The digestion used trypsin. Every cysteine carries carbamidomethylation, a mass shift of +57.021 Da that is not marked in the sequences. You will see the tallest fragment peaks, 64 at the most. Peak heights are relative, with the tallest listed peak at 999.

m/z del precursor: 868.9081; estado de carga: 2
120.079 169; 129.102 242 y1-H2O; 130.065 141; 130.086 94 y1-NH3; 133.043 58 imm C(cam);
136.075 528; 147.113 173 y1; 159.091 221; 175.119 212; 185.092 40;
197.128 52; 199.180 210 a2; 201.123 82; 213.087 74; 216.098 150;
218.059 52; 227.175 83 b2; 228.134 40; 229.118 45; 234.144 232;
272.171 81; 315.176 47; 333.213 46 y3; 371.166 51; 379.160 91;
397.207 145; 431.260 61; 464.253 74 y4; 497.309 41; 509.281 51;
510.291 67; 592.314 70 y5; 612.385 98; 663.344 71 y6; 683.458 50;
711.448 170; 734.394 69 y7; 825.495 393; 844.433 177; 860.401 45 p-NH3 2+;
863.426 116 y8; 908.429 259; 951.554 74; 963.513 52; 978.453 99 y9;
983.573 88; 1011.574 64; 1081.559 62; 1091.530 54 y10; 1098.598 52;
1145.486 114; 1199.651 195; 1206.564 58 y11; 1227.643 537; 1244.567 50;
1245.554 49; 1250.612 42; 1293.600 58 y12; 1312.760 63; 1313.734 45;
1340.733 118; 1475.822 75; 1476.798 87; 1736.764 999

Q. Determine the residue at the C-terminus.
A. That is lysine (K).

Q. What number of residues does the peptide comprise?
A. The peptide is 16 residues long.

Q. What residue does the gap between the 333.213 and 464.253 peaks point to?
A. A residue mass of 131.040, that of methionine (M), matches the observed gap of 131.040.

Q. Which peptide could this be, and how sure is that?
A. ILGCSDLDEAAQMSVK - 0.90
Probable second peptide in the scan: RVVVSAVNWSELYSK, charge 2, m/z 868.97; its peaks: y2 234.144, y3 397.207, y4 510.291, b6 612.385, b7 711.448, b8 825.495, b9 1011.574, b10 1098.598, b11 1227.643, b12 1340.733